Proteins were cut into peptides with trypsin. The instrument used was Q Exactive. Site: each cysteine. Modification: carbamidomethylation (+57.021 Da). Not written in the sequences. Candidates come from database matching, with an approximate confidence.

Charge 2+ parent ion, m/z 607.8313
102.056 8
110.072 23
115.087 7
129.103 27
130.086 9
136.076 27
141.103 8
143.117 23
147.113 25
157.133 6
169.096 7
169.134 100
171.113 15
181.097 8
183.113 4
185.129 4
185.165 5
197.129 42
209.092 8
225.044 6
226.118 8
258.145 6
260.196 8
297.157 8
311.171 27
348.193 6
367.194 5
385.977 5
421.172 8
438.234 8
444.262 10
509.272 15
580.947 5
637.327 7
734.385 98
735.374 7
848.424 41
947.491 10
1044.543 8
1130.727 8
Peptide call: VAPVNPQAAGYK (prob. 99%)
PTMs: none
Molecular formula: C55H87N15O16
Theoretical neutral mass: 1213.6455 Da
Intensity explained: 78%
Protein match: ABC transporter, solute-binding protein (FUT82_04000, A0A0B7GWG8)
Position in protein: 104-115
Precursor neutral mass: 1213.648 Da
Order not shown by the fragments: V1-A2, G10-Y11
Peak identities:
102.056 8 n/a
110.072 23 n/a
115.087 7 n/a
129.103 27 y1-18
130.086 9 y1-17
136.076 27 imm Y
141.103 8 AP-28 internal
143.117 23 a2
147.113 25 y1
157.133 6 n/a
169.096 7 AP internal
169.134 100 PV-28 internal
171.113 15 b2
181.097 8 n/a
183.113 4 n/a
185.129 4 n/a
185.165 5 n/a
197.129 42 PV internal
209.092 8 n/a
225.044 6 n/a
226.118 8 PQ internal
258.145 6 n/a
260.196 8 n/a
297.157 8 PQA internal
311.171 27 PVN internal
348.193 6 n/a
367.194 5 y3
385.977 5 n/a
421.172 8 n/a
438.234 8 y4
444.262 10 n/a
509.272 15 y5
580.947 5 n/a
637.327 7 y6
734.385 98 y7
735.374 7 n/a
848.424 41 y8
947.491 10 y9
1044.543 8 y10
1130.727 8 n/a